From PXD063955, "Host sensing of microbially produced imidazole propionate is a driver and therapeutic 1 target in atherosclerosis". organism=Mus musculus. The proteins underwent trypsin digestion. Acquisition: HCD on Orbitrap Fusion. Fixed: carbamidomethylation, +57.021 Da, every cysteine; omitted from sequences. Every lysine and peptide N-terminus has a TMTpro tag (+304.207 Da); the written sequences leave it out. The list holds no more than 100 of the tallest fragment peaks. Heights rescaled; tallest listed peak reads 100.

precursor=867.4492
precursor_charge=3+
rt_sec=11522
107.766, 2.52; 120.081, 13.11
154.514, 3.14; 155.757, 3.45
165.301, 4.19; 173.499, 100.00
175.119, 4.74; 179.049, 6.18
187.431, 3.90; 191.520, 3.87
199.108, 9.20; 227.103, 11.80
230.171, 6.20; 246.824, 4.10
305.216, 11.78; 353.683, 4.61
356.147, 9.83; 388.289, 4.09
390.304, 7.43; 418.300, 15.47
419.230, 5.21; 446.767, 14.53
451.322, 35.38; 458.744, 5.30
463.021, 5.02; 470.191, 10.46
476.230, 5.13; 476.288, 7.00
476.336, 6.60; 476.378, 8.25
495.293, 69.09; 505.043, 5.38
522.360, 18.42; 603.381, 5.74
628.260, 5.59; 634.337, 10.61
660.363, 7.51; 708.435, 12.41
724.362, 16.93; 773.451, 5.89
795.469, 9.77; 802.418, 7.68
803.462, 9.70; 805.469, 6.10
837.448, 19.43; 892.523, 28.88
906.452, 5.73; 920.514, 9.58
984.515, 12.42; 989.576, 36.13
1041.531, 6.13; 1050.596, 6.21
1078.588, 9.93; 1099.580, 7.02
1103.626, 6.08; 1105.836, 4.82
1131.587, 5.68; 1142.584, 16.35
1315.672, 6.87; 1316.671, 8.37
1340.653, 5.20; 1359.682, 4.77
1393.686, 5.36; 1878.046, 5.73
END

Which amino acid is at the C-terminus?
Residue: lysine (K).

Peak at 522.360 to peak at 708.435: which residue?
They sit 186.075 apart, and that matches tryptophan (W) (residue mass 186.079).

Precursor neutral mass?
The expression (m/z − 1.00728) × 3 evaluates to 2599.326 Da.

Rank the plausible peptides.
M(+15.99)ASNIFGTPEENPPSWAK (prob. 0.99)

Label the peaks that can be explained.
* 120.081 = F immonium
* 199.108 = int. TP
* 227.103 = int. PE
* 305.216 = intact tag
* 356.147 = int. PEE
* 419.230 = int. IFGT
* 446.767 = y5++
* 451.322 = y1
* 470.191 = int. PEEN
* 495.293 = y6++
* 522.360 = y2
* 660.363 = b4-CH4SO
* 708.435 = y3
* 724.362 = b4
* 773.451 = b5-CH4SO
* 795.469 = y4
* 837.448 = b5
* 892.523 = y5
* 920.514 = b6-CH4SO
* 984.515 = b6
* 989.576 = y6
* 1041.531 = b7
* 1078.588 = b8-CH4SO
* 1103.626 = y7
* 1142.584 = b8

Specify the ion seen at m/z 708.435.
The peak at m/z 708.435 is y3: the last 3 residues (WAK), charge 1+.